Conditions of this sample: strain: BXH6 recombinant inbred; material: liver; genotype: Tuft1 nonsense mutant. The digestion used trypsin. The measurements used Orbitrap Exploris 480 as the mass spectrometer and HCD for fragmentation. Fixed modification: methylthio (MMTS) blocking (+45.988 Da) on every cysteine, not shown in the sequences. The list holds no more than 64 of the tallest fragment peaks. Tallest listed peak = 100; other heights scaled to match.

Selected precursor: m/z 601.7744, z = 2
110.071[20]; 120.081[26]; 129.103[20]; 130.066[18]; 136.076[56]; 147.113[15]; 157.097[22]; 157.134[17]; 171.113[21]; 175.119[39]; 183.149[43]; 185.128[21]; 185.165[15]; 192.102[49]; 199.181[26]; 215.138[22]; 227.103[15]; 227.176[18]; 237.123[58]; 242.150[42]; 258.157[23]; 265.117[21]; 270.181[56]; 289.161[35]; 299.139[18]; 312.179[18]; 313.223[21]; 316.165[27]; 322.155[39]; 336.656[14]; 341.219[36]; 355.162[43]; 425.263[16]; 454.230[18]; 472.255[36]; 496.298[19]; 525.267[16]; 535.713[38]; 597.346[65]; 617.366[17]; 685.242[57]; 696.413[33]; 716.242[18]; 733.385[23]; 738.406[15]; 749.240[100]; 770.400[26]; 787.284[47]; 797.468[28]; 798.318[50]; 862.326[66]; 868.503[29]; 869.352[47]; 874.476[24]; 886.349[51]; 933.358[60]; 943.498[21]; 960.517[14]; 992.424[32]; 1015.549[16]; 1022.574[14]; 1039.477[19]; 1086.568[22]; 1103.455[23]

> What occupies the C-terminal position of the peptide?
Residue: arginine (R).

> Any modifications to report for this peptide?
Yes, record oxidation on M9.

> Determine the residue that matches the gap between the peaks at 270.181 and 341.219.
Observed 71.038, residue mass 71.037, matched to alanine (A).

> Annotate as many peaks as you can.
y1+ 175.119, y2+ 322.155, y5+ 749.240, y6+ 862.326, y7+ 933.358, b2+ 157.097, b3+ 270.181, b4+ 341.219, y2-CH4SO+ 258.157, y5-CH4SO+ 685.242, a2+ 129.103, a4+ 313.223, int GLA 242.150, imm Y 136.076

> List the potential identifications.
VGLAICYDM[+15.9949]R
Estimated probability: 0.99

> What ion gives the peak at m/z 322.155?
The identity of the m/z 322.155 peak is y2+: the last 2 residues (MR), charge 1+.

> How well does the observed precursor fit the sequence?
Calc. m/z 601.7720, error +4.1 ppm.